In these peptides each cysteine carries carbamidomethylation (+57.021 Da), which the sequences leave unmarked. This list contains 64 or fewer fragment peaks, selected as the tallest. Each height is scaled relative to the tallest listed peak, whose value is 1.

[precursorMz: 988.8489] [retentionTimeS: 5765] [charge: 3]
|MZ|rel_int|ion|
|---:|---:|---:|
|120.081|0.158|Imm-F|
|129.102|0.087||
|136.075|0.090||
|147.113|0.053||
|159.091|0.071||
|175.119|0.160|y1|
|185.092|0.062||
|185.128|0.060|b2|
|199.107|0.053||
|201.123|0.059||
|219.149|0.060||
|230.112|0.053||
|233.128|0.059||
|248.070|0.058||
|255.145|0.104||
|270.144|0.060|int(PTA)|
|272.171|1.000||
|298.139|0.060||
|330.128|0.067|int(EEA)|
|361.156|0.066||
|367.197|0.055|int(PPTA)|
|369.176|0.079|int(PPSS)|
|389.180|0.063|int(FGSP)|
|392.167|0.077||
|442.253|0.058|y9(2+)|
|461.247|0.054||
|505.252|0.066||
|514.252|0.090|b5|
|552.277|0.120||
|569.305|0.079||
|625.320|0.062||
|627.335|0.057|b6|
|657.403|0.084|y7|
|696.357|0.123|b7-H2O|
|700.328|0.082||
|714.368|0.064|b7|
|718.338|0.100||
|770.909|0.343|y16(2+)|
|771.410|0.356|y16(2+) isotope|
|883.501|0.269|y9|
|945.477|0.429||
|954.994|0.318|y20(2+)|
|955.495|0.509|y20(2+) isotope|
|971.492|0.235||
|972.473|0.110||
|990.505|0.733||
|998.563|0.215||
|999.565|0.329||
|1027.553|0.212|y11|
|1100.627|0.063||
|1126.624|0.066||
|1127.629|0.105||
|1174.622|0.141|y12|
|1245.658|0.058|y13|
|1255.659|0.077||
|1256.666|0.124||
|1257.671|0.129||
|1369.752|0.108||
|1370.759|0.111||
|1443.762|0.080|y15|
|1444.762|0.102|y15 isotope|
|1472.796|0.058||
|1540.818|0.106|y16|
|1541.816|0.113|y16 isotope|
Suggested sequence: ALEEALSIQTPPSSPPTAFGSPEGAGALLR [high, 90%]
Modifications: none; Molecular formula: C131H210N34O44; Theoretical neutral mass: 2963.5240 Da; Cleavages seen: 13 of 29; Protein match: TNFAIP3-interacting protein 1 (TNIP1, Q15025); Organism: Homo sapiens; Neutral mass: 2963.525 Da

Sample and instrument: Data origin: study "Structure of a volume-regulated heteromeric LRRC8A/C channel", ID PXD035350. The study's record names Homo sapiens and Mus musculus. The proteins underwent trypsin digestion. These spectra were measured on Orbitrap Exploris 480.